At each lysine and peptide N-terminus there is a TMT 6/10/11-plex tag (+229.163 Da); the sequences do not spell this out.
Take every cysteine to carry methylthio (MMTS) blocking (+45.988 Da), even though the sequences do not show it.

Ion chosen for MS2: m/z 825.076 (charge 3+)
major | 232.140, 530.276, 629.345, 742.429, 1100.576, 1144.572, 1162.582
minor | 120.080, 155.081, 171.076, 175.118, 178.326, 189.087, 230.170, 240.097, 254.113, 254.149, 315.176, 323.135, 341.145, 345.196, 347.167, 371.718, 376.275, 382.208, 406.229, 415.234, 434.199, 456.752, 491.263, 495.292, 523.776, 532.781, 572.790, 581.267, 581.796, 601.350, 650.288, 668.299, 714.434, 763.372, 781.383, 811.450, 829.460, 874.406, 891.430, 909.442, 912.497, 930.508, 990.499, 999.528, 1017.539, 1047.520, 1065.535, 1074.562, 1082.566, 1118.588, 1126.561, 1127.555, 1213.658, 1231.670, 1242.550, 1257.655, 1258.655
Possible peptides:
1) DGQVISTSTLPGVQIS(ph)FSDGR 99%
Modified residues: phosphorylation on S16 | Backbone bonds with an ion: 14 of 20 | From protein: Titin (Ttn, A2ASS6) | Location: 42-62 | Organism: Mus musculus | Observed mass: 2472.206 Da | Order not shown by the fragments: G2-Q3, P11-S16
Ion assignments: 120.080 [immonium F], 155.081 [internal PG], 171.076 [internal ST-H2O], 175.118 [y1], 189.087 [internal ST], 230.170 [whole tag], 232.140 [y2], 254.149 [internal PGV], 345.196 [b1], 347.167 [y3], 382.208 [internal PGVQ], 434.199 [y4], 495.292 [internal PGVQI], 530.276 [b3], 572.790 [y11-H3PO4 2+], 581.267 [y5], 601.350 [a4], 629.345 [b4], 650.288 [y6-H3PO4], 714.434 [a5], 742.429 [b5], 763.372 [y7-H3PO4], 811.450 [b6-H2O], 829.460 [b6], 891.430 [y8-H3PO4], 912.497 [b7-H2O], 930.508 [b7], 990.499 [y9-H3PO4], 999.528 [b8-H2O], 1017.539 [b8], 1047.520 [y10-H3PO4], 1100.576 [b9-H2O], 1118.588 [b9], 1144.572 [y11-H3PO4], 1213.658 [b10-H2O], 1231.670 [b10], 1242.550 [y11], 1257.655 [y12-H3PO4], 1258.655 [y12-H3PO4 isotope]

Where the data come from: Species of origin: Mus musculus. The sample: strain: C57BL/6J; material: quadriceps muscle; extract: TiO2 phosphopeptide enrichment (acetyl-lysine flow-through); sex: female; mixed groups: young, aged, aged + Corylin, pooled reference. For digestion, trypsin was used. Data acquired on Orbitrap Fusion Lumos.